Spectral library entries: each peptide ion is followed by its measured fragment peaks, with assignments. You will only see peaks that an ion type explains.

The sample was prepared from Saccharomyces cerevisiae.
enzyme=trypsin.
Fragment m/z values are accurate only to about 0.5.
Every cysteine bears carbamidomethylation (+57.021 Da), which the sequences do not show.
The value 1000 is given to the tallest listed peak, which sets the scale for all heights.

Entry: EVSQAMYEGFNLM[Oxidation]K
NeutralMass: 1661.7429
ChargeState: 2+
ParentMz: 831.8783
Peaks
[294.2, 316] = y2
[416.2, 236] = a4
[426.2, 384] = b4-18
[444.2, 213] = b4
[497.3, 705] = b5-18
[503.3, 591] = y4-18
[515.3, 576] = b5
[521.3, 323] = y4
[628.3, 303] = b6-18
[646.3, 174] = b6
[668.4, 190] = y5
[717.9, 1000] = y12(2+)
[725.4, 446] = y6
[854.4, 791] = y7
[1017.5, 580] = y8
[1018.5, 196] = y8 13C
Probability correct: 0.99

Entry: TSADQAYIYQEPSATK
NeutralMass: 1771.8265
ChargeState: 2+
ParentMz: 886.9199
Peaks
[375.2, 381] = b4
[485.2, 160] = b5-18
[486.2, 388] = b5-17
[503.3, 1000] = y5
[556.3, 176] = b6-18
[557.3, 285] = b6-17
[574.3, 760] = b6
[575.3, 121] = b6 13C
[632.4, 792] = y6
[633.4, 391] = y6 13C
[709.3, 151] = a7
[719.3, 112] = b7-18
[720.3, 209] = b7-17
[737.3, 540] = b7
[738.3, 258] = b7 13C
[742.4, 121] = y7-18
[757.4, 138] = y13(2+)
[760.4, 231] = y7
[761.4, 108] = y7 13C
[832.4, 269] = b8-18
[850.4, 272] = b8
[923.5, 809] = y8
[924.5, 483] = y8 13C
[995.5, 107] = b9-18
[1036.6, 230] = y9
[1141.6, 94] = b10
[1199.6, 181] = y10
[1200.6, 150] = y10 13C
Probability correct: 0.99